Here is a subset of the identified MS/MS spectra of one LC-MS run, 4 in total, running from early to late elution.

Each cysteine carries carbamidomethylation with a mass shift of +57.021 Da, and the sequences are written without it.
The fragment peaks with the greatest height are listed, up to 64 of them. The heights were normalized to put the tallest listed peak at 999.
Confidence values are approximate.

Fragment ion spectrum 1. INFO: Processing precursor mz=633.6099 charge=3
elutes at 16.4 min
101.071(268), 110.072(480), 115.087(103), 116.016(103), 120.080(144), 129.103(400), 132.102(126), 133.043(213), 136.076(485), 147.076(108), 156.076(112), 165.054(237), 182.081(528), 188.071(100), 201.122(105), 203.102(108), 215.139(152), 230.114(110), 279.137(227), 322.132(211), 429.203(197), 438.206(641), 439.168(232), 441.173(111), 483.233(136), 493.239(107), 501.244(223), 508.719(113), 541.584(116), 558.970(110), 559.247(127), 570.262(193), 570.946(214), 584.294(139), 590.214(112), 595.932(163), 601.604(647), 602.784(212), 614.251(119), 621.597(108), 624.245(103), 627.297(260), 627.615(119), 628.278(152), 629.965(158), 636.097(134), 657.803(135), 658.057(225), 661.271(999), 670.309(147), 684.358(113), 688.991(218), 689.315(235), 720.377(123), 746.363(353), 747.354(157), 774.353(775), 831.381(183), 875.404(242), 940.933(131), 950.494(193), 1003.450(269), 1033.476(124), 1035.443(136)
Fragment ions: {"132.102": "y1", "279.137": "y2", "439.168": "y3", "501.244": "b5", "661.271": "b6", "774.353": "b7", "875.404": "b8", "438.206": "b8 2+", "1003.450": "b9", "215.139": "y2-CH4SO", "483.233": "b5-H2O", "322.132": "b6-H2O 2+", "429.203": "b8-H2O 2+", "657.803": "b12-H2O 2+", "746.363": "a7", "101.071": "imm Q", "133.043": "imm C(cam)"}
Suggested sequence: RGEGTCITQNSQQCM(+15.99)L
Match confidence: high
Elemental formula: C72H123N25O29S3
Explained intensity: 38%
Order not fixed by the main ion series: R1-T5, N10-Q13

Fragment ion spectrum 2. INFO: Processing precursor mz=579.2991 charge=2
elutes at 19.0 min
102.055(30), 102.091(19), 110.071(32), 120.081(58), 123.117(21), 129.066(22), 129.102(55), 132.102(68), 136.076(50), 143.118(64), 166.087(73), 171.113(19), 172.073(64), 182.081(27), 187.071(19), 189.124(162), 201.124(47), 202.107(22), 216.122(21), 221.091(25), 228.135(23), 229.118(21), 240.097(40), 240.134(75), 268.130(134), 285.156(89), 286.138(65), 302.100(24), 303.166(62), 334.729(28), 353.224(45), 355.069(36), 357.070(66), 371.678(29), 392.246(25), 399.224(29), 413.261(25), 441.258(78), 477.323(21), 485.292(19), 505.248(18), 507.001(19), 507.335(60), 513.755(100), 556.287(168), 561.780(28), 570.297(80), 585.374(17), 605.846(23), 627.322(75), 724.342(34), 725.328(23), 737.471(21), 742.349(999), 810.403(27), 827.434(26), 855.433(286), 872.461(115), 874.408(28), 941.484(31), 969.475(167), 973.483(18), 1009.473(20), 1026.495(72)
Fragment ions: {"132.102": "y1", "189.124": "y2", "303.166": "y3", "441.258": "b4", "556.287": "b5", "627.322": "b6", "742.349": "b7", "371.678": "b7 2+", "855.433": "b8", "969.475": "b9", "1026.495": "b10", "513.755": "b10 2+", "171.113": "y2-H2O", "285.156": "y3-H2O", "286.138": "y3-NH3", "399.224": "y4-NH3", "724.342": "b7-H2O", "725.328": "b7-NH3", "1009.473": "b10-NH3", "413.261": "a4", "827.434": "a8", "941.484": "a9", "570.297": "precursor-H2O 2+", "172.073": "internal NG", "187.071": "internal DA", "201.124": "internal DI-CO", "228.135": "internal IN", "229.118": "internal DI", "302.100": "internal DAD"}
Suggested sequence: RQGVDADINGL
Match confidence: high
Elemental formula: C47H80N16O18
Explained intensity: 68%
Order not fixed by the main ion series: R1-V4

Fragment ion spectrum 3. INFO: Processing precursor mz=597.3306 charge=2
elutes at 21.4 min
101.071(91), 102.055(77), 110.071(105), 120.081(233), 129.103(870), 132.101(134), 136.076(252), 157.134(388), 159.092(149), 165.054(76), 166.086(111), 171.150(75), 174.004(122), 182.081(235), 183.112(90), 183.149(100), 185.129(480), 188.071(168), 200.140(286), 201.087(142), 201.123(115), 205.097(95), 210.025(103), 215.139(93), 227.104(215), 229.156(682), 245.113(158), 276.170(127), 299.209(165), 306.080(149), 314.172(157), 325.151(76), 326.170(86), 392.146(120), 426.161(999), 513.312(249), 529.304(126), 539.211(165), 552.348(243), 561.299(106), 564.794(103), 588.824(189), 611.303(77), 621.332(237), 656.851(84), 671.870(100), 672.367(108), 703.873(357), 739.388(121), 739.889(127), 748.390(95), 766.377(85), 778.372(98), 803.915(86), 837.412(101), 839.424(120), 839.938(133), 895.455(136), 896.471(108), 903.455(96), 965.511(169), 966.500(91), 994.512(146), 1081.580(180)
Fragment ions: {"132.101": "y1", "229.156": "y2", "748.390": "y6", "895.455": "y7", "994.512": "y8", "200.140": "b2", "299.209": "b3", "561.299": "b5", "837.412": "b7", "965.511": "b8", "183.112": "b2-NH3", "588.824": "precursor-NH3 2+", "392.146": "internal FDE", "539.211": "internal FDEF", "102.055": "imm E", "120.081": "imm F"}
Suggested sequence: AKVFDEFKPL
Match confidence: high
Elemental formula: C58H88N12O15
Explained intensity: 25%
Order not fixed by the main ion series: A1-K2, E6-F7

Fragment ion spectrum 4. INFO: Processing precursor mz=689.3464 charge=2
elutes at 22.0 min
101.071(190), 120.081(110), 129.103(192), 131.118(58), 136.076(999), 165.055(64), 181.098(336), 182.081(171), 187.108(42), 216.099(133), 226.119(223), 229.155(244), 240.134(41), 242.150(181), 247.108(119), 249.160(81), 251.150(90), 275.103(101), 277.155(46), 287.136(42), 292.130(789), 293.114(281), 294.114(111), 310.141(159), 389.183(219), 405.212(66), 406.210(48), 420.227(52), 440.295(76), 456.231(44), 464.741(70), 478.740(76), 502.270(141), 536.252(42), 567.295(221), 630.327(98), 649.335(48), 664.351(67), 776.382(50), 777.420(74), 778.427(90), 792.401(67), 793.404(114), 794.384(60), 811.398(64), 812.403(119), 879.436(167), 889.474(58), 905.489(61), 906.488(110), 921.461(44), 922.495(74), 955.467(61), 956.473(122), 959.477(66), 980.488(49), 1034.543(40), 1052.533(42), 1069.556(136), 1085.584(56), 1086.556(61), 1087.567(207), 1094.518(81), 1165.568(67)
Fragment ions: {"182.081": "y1", "310.141": "y2", "811.398": "y6", "1086.556": "y8", "292.130": "b2", "420.227": "b3", "567.295": "b4", "664.351": "b5", "792.401": "b6", "955.467": "b7", "293.114": "y2-NH3", "405.212": "y3-H2O", "794.384": "y6-NH3", "275.103": "b2-NH3", "226.119": "internal PQ", "242.150": "internal LQ", "249.160": "internal YL-CO", "277.155": "internal YL", "389.183": "internal PQY", "502.270": "internal PQYL", "536.252": "internal FPQY", "630.327": "internal PQYLQ", "101.071": "imm Q", "120.081": "imm F", "136.076": "imm Y"}
Suggested sequence: YQKFPQYLQY
Match confidence: high
Elemental formula: C68H92N14O17
Explained intensity: 55%
Order not fixed by the main ion series: Y1-Q2

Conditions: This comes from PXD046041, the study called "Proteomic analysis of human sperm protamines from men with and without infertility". The material is from Homo sapiens. Recorded for this sample: material: sperm; extract: acid-extracted protamines, gel bands of protamine 1 and 2. The digestion used chymotrypsin. The data come from Orbitrap Fusion Lumos.